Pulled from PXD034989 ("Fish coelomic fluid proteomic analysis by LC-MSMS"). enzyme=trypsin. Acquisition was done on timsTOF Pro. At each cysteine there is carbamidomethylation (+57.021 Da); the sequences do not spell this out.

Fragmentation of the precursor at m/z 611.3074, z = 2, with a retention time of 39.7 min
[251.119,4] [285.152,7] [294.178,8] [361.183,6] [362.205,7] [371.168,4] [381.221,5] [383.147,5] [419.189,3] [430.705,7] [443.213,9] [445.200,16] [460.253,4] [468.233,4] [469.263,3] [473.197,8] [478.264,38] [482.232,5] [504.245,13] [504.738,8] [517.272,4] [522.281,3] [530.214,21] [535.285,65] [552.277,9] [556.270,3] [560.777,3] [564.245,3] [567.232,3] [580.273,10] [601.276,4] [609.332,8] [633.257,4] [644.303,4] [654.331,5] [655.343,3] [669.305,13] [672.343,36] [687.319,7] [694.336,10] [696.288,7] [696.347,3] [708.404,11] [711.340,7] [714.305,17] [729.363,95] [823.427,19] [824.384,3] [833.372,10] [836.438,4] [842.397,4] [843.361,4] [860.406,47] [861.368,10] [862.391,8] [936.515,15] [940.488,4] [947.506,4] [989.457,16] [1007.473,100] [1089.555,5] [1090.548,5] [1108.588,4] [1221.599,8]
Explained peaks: y2 +FK 294.178, y4 +PS 478.264, y5 +G 535.285, y6 +H 672.343, y7 +G 729.363, y8 +M 860.406, y8^2 430.705, y9 +F 1007.473, y9^2 504.245, y10^2 +I 560.777, b3 +TIF 362.205, b6 +MGH 687.319, y4-H2O 460.253, y5-H2O 517.272, y6-H2O 654.331, y8-H2O 842.397, y9-H2O 989.457, b6-H2O 669.305, prec 1221.599, int(MGHG) 383.147, int(FMGH) 473.197
ID: TIFMGHGPSFK, 0.99
Elemental formula: C57H84N14O14S
Backbone bonds with an ion: 8 of 10
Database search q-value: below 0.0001
Probable co-eluting peptide: IGNIDVDLHPK, 2+, precursor 610.83. Ions: b3 285.152, y3 381.221, y5 609.332, y6 708.404, y7 823.427, y8 936.515